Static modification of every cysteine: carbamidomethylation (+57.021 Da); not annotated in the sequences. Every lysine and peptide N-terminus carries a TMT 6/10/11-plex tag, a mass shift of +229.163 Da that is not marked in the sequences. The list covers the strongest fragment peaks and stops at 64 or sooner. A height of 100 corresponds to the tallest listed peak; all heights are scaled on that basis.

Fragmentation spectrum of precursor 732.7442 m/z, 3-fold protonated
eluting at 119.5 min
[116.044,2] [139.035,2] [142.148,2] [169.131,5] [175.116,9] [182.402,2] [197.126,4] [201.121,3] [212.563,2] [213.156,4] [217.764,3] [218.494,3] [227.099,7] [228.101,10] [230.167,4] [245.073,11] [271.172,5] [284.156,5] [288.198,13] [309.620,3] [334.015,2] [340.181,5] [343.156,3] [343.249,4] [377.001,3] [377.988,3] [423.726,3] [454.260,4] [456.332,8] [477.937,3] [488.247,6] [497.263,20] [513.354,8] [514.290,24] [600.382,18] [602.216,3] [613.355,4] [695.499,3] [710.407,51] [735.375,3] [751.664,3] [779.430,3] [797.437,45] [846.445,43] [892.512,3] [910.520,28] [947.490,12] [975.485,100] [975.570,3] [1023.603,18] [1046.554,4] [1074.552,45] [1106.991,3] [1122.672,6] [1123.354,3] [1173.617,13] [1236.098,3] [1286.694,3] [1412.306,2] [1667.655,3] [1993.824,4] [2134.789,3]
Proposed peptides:
1. LLGSMDEVVLLSPVPELR - confident, 99%
Modifications: only the fixed ones; Molecular formula: C96[13C]4H171N22[15N]O29S; Mass error: -15.0 ppm; Bond coverage: 15 of 17; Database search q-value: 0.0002; Protein's organism: Mus musculus
What each peak is: 975.485: b7; 710.407: y6; 797.437: y7; 1074.552: b8; 846.445: b6; 910.520: y8; 514.290: y4; 497.263: y4-NH3; 1023.603: y9; 600.382: b4; 288.198: y2; 1173.617: b9; 947.490: a7; 245.073: int. DE; 175.116: y1; 456.332: b2; 513.354: b3; 227.099: int. PE; 1122.672: y10; 271.172: y2-NH3; 169.131: int. PV-CO; 340.181: int. PEL; 284.156: int. SPV; 343.249: b1; 213.156: int. VL; 1046.554: a8; 613.355: y5; 230.167: intact tag; 197.126: int. PV; 201.121: int. LS; 892.512: y8-H2O; 1286.694: b10; 779.430: y7-H2O

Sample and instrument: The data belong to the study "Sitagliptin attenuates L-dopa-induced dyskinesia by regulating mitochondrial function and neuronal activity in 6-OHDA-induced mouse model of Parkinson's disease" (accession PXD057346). Sample from Mus musculus. Experimental condition: run type: fraction series; material: striatum; mixed conditions: vehicle + L-dopa and sitagliptin + L-dopa; fraction: fraction 11. The digestion used trypsin. The instrument was Orbitrap Exploris 240, and the fragmentation method was HCD.